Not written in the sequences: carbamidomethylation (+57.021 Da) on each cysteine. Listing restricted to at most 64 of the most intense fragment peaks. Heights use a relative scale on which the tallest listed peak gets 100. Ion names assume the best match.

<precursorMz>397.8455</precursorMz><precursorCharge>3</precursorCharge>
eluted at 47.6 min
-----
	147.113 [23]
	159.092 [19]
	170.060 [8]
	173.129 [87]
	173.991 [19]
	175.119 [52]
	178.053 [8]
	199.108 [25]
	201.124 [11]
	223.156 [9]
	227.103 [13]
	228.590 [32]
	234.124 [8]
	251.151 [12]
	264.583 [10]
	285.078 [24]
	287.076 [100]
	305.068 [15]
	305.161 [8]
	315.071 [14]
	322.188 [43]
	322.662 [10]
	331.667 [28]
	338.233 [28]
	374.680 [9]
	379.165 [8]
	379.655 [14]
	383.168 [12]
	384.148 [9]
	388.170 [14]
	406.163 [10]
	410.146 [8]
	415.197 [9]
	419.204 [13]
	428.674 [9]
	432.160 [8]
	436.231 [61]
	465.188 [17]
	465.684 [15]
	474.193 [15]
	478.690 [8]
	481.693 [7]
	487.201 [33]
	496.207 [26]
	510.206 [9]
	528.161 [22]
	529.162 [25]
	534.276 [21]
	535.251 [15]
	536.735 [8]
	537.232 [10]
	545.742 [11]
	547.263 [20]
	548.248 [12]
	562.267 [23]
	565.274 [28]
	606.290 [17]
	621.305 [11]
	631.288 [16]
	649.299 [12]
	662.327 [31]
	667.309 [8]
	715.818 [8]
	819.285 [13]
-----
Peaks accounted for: -
Peptide call: unidentified

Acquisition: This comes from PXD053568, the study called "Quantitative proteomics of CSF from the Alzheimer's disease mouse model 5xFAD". In terms of species, the sample is from Mus musculus. Sample conditions: material: cerebrospinal fluid. The digestion used trypsin. Recorded with HCD fragmentation (instrument: Q Exactive HF).